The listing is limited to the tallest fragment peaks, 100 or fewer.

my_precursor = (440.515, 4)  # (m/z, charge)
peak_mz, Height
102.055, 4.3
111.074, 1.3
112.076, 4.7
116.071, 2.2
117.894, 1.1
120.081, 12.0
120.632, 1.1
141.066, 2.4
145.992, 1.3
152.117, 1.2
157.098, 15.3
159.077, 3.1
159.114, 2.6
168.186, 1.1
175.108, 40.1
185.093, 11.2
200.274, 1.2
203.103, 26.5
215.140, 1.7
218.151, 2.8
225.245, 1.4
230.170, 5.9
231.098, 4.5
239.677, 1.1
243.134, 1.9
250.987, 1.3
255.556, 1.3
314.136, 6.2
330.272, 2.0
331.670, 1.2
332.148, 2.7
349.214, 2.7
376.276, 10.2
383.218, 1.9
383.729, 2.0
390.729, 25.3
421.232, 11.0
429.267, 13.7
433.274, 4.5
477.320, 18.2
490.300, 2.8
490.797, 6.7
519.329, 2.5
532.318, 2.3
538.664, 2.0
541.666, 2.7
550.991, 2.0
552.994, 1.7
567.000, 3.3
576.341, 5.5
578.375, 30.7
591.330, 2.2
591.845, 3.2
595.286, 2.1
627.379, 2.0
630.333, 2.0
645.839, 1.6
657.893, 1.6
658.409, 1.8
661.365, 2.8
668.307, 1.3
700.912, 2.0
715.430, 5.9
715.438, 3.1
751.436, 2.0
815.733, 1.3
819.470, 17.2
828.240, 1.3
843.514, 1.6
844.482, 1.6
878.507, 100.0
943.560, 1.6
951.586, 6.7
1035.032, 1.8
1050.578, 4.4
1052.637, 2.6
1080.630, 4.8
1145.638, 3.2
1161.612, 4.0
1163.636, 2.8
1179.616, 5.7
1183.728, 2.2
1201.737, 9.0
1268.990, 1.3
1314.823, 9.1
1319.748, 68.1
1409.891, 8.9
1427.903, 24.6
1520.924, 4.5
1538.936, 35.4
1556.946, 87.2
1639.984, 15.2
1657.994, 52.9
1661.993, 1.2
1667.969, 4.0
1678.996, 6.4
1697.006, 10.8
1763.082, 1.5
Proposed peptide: TTELIK(+229.16)EHTTK(+229.16)
How sure: very high, 99%
Lower-ranked matches: none in contention
Elemental formula: C72[13C]8H137N17[15N]2O24
Theoretical neutral mass: 1758.0293 Da
Matched intensity: 49%
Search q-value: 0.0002
Observed mass: 1758.031 Da
Order taken from the database: none
Peak annotations:
ion	m/z
y9	1556.95
y10	1657.99
a2	175.11
y9-18	1538.94
y3	578.38
b2	203.10
y8	1427.90
y2	477.32
y10-18	1639.98
b2-18	185.09
y1	376.28
y7	1314.82
y6	1201.74
y8-18	1409.89
b3-18	314.14
whole tag	230.17
y4	715.43
TE internal	231.10
imm E	102.06
b3	332.15
y4-18(2+)	349.21
y6-18	1183.73
EL internal	243.13
EL-28 internal	215.14
y5	844.48

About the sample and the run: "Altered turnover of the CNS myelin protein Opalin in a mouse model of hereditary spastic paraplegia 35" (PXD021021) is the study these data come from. Taxon: Mus musculus. Experimental condition: material: brain myelin; mixed conditions: wild type and FA2H knockout at 6, 13 and 17 months. The digest was prepared with trypsin. Mass spectrometer: LTQ Orbitrap Velos. Peaks come from MaxQuant's processed lists, in which most multiply charged fragments are given as 1+.